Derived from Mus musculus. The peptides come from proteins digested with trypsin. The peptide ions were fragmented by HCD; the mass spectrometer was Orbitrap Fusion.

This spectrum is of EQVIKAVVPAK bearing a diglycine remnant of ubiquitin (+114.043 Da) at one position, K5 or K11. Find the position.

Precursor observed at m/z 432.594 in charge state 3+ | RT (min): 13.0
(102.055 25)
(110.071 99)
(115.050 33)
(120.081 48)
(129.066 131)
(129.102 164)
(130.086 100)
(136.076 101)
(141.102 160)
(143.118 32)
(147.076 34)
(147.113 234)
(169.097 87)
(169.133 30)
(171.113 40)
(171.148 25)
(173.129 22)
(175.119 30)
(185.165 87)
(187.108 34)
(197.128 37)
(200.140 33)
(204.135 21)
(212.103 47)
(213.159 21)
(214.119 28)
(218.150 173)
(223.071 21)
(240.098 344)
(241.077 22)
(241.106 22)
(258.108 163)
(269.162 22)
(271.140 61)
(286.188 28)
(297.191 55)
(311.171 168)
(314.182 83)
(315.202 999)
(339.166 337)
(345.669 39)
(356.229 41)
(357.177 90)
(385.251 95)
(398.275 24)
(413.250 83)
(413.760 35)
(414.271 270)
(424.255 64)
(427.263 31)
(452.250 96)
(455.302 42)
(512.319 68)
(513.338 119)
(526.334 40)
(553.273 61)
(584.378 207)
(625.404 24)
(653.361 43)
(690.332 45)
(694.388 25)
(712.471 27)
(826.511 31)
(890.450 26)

The answer is K5, corresponding to EQVIK(+114.04)AVVPAK. The evidence from y1 at 147.113, y3 at 315.202 and y4 at 414.271 fits K5 and not K11.

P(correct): 0.99
Peak identities:
m/z 102.06: a1
m/z 129.10: y1-H2O
m/z 130.09: y1-NH3
m/z 141.10: internal-PA-CO
m/z 143.12: internal-AV-CO
m/z 147.11: y1
m/z 169.10: internal-PA
m/z 169.13: internal-VP-CO
m/z 171.11: internal-AV
m/z 185.17: internal-VI-CO
m/z 197.13: internal-VP
m/z 200.14: y2-H2O
m/z 213.16: internal-VI
m/z 218.15: y2
m/z 240.10: b2-H2O
m/z 258.11: b2
m/z 286.19: internal-K(+114.04)A-CO
m/z 297.19: y3-H2O
m/z 314.18: internal-K(+114.04)A
m/z 315.20: y3
m/z 339.17: b3-H2O
m/z 356.23: internal-IK(+114.04)
m/z 357.18: b3
m/z 413.25: internal-K(+114.04)AV
m/z 413.76: y7++
m/z 414.27: y4
m/z 427.26: internal-IK(+114.04)A
m/z 452.25: b4-H2O
m/z 512.32: internal-K(+114.04)AVV
m/z 513.34: y5
m/z 526.33: internal-VIK(+114.04)A
m/z 584.38: y6
m/z 694.39: b5-H2O
m/z 826.51: y7